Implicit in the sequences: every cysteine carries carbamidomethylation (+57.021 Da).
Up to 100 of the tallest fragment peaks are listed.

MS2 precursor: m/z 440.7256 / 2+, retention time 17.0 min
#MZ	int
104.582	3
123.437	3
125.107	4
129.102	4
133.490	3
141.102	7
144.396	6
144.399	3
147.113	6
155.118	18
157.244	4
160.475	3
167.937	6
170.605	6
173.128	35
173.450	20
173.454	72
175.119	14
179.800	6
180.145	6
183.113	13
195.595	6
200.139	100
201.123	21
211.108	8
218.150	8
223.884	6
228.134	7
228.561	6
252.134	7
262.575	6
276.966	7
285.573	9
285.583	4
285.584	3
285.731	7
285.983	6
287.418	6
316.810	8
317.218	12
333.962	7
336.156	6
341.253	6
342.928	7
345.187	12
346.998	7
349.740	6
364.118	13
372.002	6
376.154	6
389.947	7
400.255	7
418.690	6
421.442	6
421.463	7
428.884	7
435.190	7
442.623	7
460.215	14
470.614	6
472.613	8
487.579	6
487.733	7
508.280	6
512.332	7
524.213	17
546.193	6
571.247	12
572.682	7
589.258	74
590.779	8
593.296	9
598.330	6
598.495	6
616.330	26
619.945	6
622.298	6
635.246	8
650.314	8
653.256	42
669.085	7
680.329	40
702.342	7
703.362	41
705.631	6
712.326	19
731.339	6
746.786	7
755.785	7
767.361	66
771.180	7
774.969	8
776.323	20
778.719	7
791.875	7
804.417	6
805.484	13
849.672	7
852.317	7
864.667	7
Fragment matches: [(147.113, "y1 +K"), (218.150, "y2 +A"), (317.218, "y3 +V"), (593.296, "y5 +EM[Oxidation]"), (680.329, "y6 +S"), (767.361, "y7 +S"), (201.123, "b2 +LS"), (129.102, "y1-H2O"), (200.139, "y2-H2O"), (400.255, "y4-CH4SO"), (616.330, "y6-CH4SO"), (703.362, "y7-CH4SO"), (183.113, "b2-H2O"), (173.128, "a2")]
Candidate sequences: {"LSSEM[Oxidation]VAK": "99%"}
Theoretical neutral mass: 879.4372 Da; Precursor mass error: -0.6 ppm; Explained intensity: 32%; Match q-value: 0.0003

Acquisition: Species in the dataset: Sulfurospirillum multivorans and Sulfurospirillum cavolei NBRC 109482. Conditions of this sample: material: cells; extract: crude extract, short SDS gel cleanup. Cleavage enzyme: trypsin. Run on Orbitrap Fusion, fragmented with HCD.